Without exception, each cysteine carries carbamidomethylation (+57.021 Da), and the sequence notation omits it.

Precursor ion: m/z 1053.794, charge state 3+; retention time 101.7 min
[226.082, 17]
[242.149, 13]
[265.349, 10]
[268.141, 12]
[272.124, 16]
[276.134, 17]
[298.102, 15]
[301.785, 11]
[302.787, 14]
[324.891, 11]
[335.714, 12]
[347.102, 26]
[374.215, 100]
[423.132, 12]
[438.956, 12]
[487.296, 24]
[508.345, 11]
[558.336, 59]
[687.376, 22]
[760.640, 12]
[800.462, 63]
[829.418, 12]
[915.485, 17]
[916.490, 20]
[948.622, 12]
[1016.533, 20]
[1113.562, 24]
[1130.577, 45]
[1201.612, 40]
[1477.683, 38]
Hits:
- ANESEAEAFCDAFQLDCANTDLEAIAQR (0.90)
Bond coverage: 9 of 27 | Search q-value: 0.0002 | Precursor neutral mass: 3158.360 Da | Specificity: one end was not made by the enzyme
Peaks accounted for: 242.149 int. QL; 272.124 int. AEA; 276.134 int. FQ; 298.102 b3-NH3; 347.102 int. CDA; 374.215 y3; 423.132 int. FCD; 487.296 y4; 558.336 y5; 687.376 y6; 800.462 y7; 915.485 y8; 1016.533 y9; 1130.577 y10; 1201.612 y11

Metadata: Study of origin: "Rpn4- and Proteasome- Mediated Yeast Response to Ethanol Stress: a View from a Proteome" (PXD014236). The material is from Saccharomyces cerevisiae. Sample conditions: medium: YPD. The proteins had been digested by trypsin. The peptides were measured on Q Exactive HF.